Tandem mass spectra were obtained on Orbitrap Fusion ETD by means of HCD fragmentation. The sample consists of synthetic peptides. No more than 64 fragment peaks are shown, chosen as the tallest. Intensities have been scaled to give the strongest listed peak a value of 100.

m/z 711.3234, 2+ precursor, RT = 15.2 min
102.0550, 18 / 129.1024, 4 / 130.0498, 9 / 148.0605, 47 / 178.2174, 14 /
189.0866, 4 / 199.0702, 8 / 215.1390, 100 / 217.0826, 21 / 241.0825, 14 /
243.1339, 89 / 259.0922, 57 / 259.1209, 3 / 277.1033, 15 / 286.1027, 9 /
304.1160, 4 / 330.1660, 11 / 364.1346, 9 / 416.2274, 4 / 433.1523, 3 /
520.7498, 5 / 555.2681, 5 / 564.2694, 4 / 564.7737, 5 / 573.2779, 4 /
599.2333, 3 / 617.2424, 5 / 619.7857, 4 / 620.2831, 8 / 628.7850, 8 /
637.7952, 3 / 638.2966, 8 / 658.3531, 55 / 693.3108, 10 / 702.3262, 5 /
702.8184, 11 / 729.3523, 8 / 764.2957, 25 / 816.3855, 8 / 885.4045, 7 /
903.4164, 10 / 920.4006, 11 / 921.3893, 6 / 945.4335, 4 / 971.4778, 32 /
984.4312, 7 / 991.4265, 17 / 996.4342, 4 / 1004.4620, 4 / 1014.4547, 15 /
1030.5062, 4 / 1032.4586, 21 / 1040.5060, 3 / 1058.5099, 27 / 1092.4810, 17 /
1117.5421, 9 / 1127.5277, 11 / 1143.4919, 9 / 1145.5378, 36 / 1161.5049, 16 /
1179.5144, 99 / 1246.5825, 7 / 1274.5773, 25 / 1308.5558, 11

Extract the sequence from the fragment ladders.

The precursor ion at m/z 711.3234 carries charge 2+, so its neutral mass is 1420.632 Da.

y series read C-terminus first; origin at water plus a proton (19.018):
y1 148.0605: +129.0427 = E
y2 277.1033: +129.0428 = E
y3 364.1346: +87.0313 = S
y? 764.2957: +400.1611 = an unread stretch
y? 920.4006: +156.1049 = R
y? 991.4265: +71.0259 = A
y? 1092.4810: +101.0545 = T
y? 1179.5144: +87.0334 = S
y? 1308.5558: +129.0414 = E
From the last y ion to the whole peptide (MH+): 113.08 = L/I

b ions, from the N-terminus, starting at a proton (1.007):
b2 243.1339: +242.1266 = a gap that fits E + L/I, or K + N (order open)
b3 330.1660: +87.0321 = S
b? 658.3531: +328.1871 = an unread stretch
b? 971.4778: +313.1247 = an unread stretch
b? 1058.5099: +87.0321 = S
b? 1145.5378: +87.0279 = S
b? 1274.5773: +129.0395 = E
Remainder from the last b ion to MH+ minus water: 129.05 = E

What the steps support is LESTAR[313.1247 Da]SSEE; they leave the rest open. Each L may be isoleucine.

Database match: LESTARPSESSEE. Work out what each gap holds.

PSE weighs 313.127, for the gap of 313.1247.
Calculated mass 1420.632 Da; observed 1420.632 Da.

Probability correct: 99%
Fragment ions: [(102.0550, "imm. E"), (130.0498, "y(1)-H2O+"), (148.0605, "y(1)+"), (189.0866, "internal-ST"), (199.0702, "internal-ES-H2O"), (215.1390, "a(2)+"), (217.0826, "internal-ES"), (243.1339, "b(2)+"), (259.0922, "y(2)-H2O+"), (277.1033, "y(2)+"), (286.1027, "internal-SES-H2O"), (304.1160, "internal-SES"), (330.1660, "b(3)+"), (364.1346, "y(3)+"), (416.2274, "internal-STAR"), (433.1523, "y(4)-H2O+"), (520.7498, "b(10)-H2O++"), (564.2694, "b(11)-H2O++"), (564.7737, "b(11)-H2O++ M+1"), (573.2779, "b(11)++"), (617.2424, "internal-PSESSE"), (628.7850, "b(12)-H2O++"), (637.7952, "b(12)++"), (658.3531, "b(6)+"), (764.2957, "y(7)+"), (920.4006, "y(8)+"), (921.3893, "y(8)+ M+1"), (971.4778, "b(9)+"), (991.4265, "y(9)+"), (1030.5062, "a(10)+"), (1040.5060, "b(10)-H2O+"), (1058.5099, "b(10)+"), (1092.4810, "y(10)+"), (1117.5421, "a(11)+"), (1127.5277, "b(11)-H2O+"), (1145.5378, "b(11)+"), (1161.5049, "y(11)-H2O+"), (1179.5144, "y(11)+"), (1246.5825, "a(12)+"), (1274.5773, "b(12)+"), (1308.5558, "y(12)+")]